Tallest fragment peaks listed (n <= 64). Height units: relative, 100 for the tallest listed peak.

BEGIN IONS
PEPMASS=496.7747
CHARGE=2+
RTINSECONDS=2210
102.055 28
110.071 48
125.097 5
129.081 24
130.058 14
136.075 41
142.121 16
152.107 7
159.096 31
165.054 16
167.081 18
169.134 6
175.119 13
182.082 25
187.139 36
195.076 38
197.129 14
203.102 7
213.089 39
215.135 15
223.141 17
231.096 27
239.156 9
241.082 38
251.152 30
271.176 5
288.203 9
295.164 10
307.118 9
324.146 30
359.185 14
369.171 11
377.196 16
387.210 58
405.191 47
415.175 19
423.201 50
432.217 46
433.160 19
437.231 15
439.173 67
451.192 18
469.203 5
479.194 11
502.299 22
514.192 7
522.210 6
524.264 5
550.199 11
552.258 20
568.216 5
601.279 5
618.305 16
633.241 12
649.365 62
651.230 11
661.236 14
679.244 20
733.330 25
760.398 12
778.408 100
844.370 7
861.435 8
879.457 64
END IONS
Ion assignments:
- 175.12: y1
- 288.20: y2
- 502.30: y4
- 649.37: y5
- 778.41: y6
- 879.46: y7
- 271.18: y2-NH3
- 760.40: y6-H2O
- 197.13: b2-H2O
- 102.06: Imm-E
Proposed peptides:
* LTEFDVIR (prob. 99%)
Modifications: none | Chemical formula: C45H73N11O14 | Precursor mass error: +1.0 ppm | Share of listed intensity explained: 23% | Backbone bonds with an ion: 6 of 7 | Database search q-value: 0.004 | Precursor neutral mass: 991.535 Da | Order not shown by the fragments: D5-V6

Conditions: The digest was prepared with trypsin.